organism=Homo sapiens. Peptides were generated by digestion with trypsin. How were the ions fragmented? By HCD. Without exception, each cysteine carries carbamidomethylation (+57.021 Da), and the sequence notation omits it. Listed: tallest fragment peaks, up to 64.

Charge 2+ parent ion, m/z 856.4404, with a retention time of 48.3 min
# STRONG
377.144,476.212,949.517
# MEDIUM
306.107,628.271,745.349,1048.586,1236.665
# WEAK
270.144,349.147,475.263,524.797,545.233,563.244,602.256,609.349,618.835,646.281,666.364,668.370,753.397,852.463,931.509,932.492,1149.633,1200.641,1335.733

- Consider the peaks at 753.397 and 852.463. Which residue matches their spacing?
  Between the peaks lies a gap of 99.066, matching valine (V), for which the residue mass is 99.068.

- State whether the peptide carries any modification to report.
  Yes, report carbamylation on the N-terminus.

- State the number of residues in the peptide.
  16 residues long.

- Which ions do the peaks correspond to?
  306.107 [b2] | 349.147 [a3] | 377.144 [b3] | 475.263 [y9++] | 476.212 [b4] | 524.797 [y10++] | 545.233 [b5-H2O] | 563.244 [b5] | 609.349 [y5] | 618.835 [y12++] | 646.281 [b6-H2O] | 666.364 [y6] | 668.370 [y13++] | 745.349 [b7-H2O] | 753.397 [y7] | 852.463 [y8] | 931.509 [y9-H2O] | 932.492 [y9-NH3] | 949.517 [y9] | 1048.586 [y10] | 1149.633 [y11] | 1236.665 [y12] | 1335.733 [y13]

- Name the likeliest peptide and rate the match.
  (+43.01)-DFAVSTVPVSGPSHLR
Certainty: confident, 99%